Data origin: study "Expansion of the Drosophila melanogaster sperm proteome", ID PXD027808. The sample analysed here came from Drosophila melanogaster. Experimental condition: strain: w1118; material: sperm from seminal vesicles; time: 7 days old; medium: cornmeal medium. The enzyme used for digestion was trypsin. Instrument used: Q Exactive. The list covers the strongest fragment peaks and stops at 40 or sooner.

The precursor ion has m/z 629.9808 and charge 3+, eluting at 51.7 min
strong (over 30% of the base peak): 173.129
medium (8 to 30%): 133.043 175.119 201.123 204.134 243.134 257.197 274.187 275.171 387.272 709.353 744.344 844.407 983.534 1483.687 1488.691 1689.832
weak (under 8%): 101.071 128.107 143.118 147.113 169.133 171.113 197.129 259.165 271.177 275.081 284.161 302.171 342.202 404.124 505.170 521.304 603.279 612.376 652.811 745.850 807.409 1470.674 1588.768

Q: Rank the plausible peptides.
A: TVTVC(+57.02)NETPHEVFVAGK
Confidence in the match: high, 99%

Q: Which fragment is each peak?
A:
  147.113 y1 +K
  204.134 y2 +G
  275.171 y3 +A
  521.304 y5 +FV
  983.534 y9
  744.344 y13++
  844.407 y15++ +TV
  201.123 b2 +TV
  302.171 b3 +T
  1470.674 y13-NH3
  284.161 b3-H2O
  173.129 a2
  143.118 internal VA-CO
  171.113 internal VA
  275.081 internal C(+57.02)N
  404.124 internal C(+57.02)NE
  505.170 internal C(+57.02)NET
  133.043 C(cam) immonium